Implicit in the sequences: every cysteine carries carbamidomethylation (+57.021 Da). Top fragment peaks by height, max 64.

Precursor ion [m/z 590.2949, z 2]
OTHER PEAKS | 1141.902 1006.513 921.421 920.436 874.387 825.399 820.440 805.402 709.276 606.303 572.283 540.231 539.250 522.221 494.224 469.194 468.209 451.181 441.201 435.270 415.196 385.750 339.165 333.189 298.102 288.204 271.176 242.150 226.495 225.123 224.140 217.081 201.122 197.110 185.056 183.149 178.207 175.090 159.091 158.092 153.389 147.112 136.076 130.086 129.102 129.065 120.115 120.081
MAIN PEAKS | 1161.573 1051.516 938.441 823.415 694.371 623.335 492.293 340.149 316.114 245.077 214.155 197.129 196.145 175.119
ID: QLDEAMGFLR 99%
Error: -0.1 ppm | Cleavages seen: 9 of 9 | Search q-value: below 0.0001 | Source protein: Protein daughterless isoform X1 (LOC113504282, A0A7E5WNP4) | Position in protein: 366-375 | Taxon: Trichoplusia ni | Precursor neutral mass: 1178.575 Da | Residues whose order the peaks leave open: none
Explained peaks: immonium F at 120.081, y1-NH3 at 158.092, y1 at 175.119, a2 at 214.155, internal-DE-CO at 217.081, b2-H2O at 224.140, b2-NH3 at 225.123, b2 at 242.150, internal-DE at 245.077, y2-NH3 at 271.176, y2 at 288.204, internal-DEA-H2O at 298.102, internal-DEA at 316.114, b3-H2O at 339.165, b3-NH3 at 340.149, y3 at 435.270, b4-H2O at 468.209, b4-NH3 at 469.194, y4 at 492.293, b5-H2O at 539.250, b5-NH3 at 540.231, y5-NH3 at 606.303, y5 at 623.335, y6 at 694.371, y7-H2O at 805.402, y7 at 823.415, y8-H2O at 920.436, y8-NH3 at 921.421, y8 at 938.441, y9 at 1051.516

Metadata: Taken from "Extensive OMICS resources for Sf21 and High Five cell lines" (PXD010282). The study's record names Spodoptera frugiperda and Trichoplusia ni. Sample details: strain: High Five; material: cells; extract: tryptic peptides, high pH reversed-phase prefractionated; method: MaxQuant Andromeda peak list, HCD FTMS. The digesting enzyme was trypsin. Fragment peaks have been charge-reduced to 1+ wherever their charge could be determined.